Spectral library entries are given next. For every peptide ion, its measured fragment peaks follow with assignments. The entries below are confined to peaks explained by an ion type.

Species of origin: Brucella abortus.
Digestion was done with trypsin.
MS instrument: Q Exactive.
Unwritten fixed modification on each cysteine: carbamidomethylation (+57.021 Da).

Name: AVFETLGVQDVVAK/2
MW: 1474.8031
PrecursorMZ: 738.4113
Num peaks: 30
120.081 41 imm. F
129.102 3 y1-18
143.118 29 a2
147.113 7 y1
171.113 24 b2
218.150 12 y2
244.094 2 internal QD
247.145 3 internal VF
249.124 17 internal FE-28
277.119 35 internal FE
317.219 18 y3
318.182 13 b3
343.160 4 internal VQD
360.155 23 internal FET-18
378.167 17 internal FET
400.185 3 internal GVQD
416.288 10 y4
419.228 3 a4
447.222 4 b4
548.274 4 b5
643.346 3 b6-18
659.373 23 y6
729.400 3 precursor-18^2
758.440 16 y7
815.471 100 y8
928.548 37 y9
1029.598 46 y10
1140.622 4 y11-18
1158.638 19 y11
1305.716 15 y12
Confidence in the match: very strong, 99%

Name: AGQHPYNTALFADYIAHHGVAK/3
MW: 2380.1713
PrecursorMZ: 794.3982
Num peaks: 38
120.082 82 imm. F
129.103 67 y1-18
136.076 44 imm. Y
147.113 11 y1
157.098 23 internal GV
218.151 11 y2
219.113 7 internal FA
334.141 29 internal FAD
350.137 7 internal ADY
366.189 46 a4
374.240 21 y4
394.183 55 b4
426.195 28 b8-18^2
435.202 10 b8^2
461.713 28 b9-18^2
470.720 10 b9^2
498.275 22 y9^2
511.300 55 y5
527.265 7 b10^2
648.358 40 y6
693.825 8 b13^2
719.397 76 y7
832.483 45 y8
851.373 11 b8-18
869.387 11 b8
922.427 13 b9-18
940.429 82 b9
994.501 37 y18^2
995.526 58 y9
1035.494 11 b10-18
1053.518 100 b10
1110.570 47 y10
1181.599 47 y11
1200.582 12 b11
1328.693 52 y12
1386.627 13 b13
1387.642 14 b13+i
1441.755 12 y13
Confidence in the match: very strong, 99%

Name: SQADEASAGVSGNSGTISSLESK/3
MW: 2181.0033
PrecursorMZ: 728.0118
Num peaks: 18
129.102 35 y1-18
147.113 12 y1
199.071 11 b2-17
216.098 87 b2
234.145 43 y2
287.135 17 b3
563.306 15 y5
650.340 100 y6
763.414 45 y7
799.313 14 b9-18
817.333 18 b9
864.465 17 y8
921.492 74 y9
990.508 15 y10-18
1008.516 45 y10
1122.552 14 y11
1249.591 15 y13-17
1266.604 59 y13
Confidence in the match: very strong, 99%

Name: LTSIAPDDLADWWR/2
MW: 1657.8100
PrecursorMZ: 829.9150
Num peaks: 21
173.129 6 internal SI-28
175.119 3 y1
185.129 4 internal IA
197.129 6 b2-18
201.124 4 internal SI
215.139 5 b2
284.161 24 b3-18
302.172 6 b3
373.207 10 internal TSIA
397.242 5 b4-18
547.277 17 y3
587.270 6 y9^2
662.310 5 y4
733.336 11 y5
846.415 14 y6
961.445 10 y7
1076.480 4 y8
1173.536 100 y9
1244.577 38 y10
1357.645 4 y11
1444.703 4 y12
Confidence in the match: very strong, 99%

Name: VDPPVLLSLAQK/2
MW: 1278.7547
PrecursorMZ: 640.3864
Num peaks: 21
129.102 7 y1-18
130.086 2 y1-17
147.113 6 y1
169.134 6 internal PV-28
187.108 3 a2
197.128 11 internal PV
215.103 3 b2
294.182 6 internal PPV
310.212 2 internal PVL
346.210 3 y3
407.266 3 internal PPVL
459.296 2 y4
484.811 20 y9^2
524.828 2 y10-17^2
533.339 100 y10^2
546.327 6 y5
659.409 13 y6
772.497 16 y7
871.565 12 y8
968.615 27 y9
1065.662 7 y10
Confidence in the match: very strong, 99%